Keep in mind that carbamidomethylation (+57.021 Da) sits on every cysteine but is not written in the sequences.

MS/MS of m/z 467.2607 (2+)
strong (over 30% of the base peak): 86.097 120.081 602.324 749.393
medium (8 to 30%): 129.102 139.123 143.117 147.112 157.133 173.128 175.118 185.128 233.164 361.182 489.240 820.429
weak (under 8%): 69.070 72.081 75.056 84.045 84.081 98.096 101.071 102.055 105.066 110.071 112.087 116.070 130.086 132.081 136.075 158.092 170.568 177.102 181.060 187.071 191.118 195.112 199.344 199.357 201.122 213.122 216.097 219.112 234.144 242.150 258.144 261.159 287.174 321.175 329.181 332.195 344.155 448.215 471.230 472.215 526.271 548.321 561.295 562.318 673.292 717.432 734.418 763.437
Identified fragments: 175.118 = y1 +R; 361.182 = y3 +GE; 489.240 = y4 +Q; 602.324 = y5 +L; 749.393 = y6 +F; 820.429 = y7 +A; 185.128 = b2 +IA; 332.195 = b3 +F; 158.092 = y1-NH3; 344.155 = y3-NH3; 471.230 = y4-H2O; 472.215 = y4-NH3; 157.133 = a2; 187.071 = internal-GE; 191.118 = internal-AF-CO; 219.112 = internal-AF; 233.164 = internal-FL-CO; 242.150 = internal-LQ; 261.159 = internal-FL; 84.045 = imm(E-H2O); 86.097 = imm(L/I); 101.071 = imm(Q); 102.055 = imm(E); 112.087 = imm(R-NH3); 120.081 = imm(F)
First choice: IAFLQGER (0.99)
Mods: none
Molecular formula: C42H68N12O12
Calculated monoisotopic mass: 932.5080 Da
Explained intensity: 72%
Backbone bonds with an ion: 6 of 7
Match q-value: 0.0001
Protein match: Striatin, putative (A0A3Q0KRZ7)
Protein's organism: Schistosoma mansoni
Measured neutral mass: 932.507 Da
Order taken from the database: G6-E7

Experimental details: The sample analysed here came from Schistosoma mansoni. Recorded for this sample: material: esophageal fragment of adult worm; time: adult, 45 days after mouse infection. For digestion, trypsin was used. Measurements were performed with Q Exactive HF as the instrument.